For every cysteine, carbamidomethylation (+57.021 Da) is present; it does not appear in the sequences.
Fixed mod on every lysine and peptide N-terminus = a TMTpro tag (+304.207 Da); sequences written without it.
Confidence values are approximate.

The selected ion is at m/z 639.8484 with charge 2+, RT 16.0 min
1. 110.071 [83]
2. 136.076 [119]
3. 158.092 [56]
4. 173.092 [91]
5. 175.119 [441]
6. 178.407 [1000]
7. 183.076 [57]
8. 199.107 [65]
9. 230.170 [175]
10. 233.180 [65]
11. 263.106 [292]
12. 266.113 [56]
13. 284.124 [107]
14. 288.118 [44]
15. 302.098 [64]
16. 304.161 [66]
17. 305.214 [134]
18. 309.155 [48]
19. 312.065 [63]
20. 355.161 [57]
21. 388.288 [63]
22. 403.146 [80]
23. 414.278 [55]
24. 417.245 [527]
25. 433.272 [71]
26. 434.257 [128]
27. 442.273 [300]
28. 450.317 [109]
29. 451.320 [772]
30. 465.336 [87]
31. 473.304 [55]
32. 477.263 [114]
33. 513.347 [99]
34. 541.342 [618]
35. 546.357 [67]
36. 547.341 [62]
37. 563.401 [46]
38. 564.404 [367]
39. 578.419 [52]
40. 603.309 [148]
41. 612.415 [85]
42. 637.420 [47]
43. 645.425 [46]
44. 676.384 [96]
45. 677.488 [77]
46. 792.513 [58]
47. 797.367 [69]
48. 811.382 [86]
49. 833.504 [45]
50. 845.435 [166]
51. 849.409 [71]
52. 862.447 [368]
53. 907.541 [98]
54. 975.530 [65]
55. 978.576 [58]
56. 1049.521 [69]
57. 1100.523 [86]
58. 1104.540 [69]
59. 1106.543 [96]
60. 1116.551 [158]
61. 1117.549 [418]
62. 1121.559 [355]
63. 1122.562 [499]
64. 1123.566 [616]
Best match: EIEADLER
Probability correct: 0.99
Other contenders: none
Elemental formula: C48[13C]7H92N12[15N]2O20; Mass error: +2.7 ppm; Share of listed intensity explained: 21%; Protein match: Kinetochore protein Spc24 (SPC24, Q8NBT2); Residues: 113-120; Taxon: Homo sapiens
Explained peaks: 158.09 y1-NH3+, 175.12 y1+, 304.16 y2+, 305.21 intact tag, 417.25 y3+, 434.26 b1+, 547.34 b2+, 603.31 y5+, 676.38 b3+, 845.44 y7+, 862.45 b5+, 975.53 b6+

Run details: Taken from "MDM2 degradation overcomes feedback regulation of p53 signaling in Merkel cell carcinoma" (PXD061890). Sample: Homo sapiens. The protease here was trypsin. Peptides were fragmented with HCD and the spectra were recorded on Orbitrap Fusion Lumos.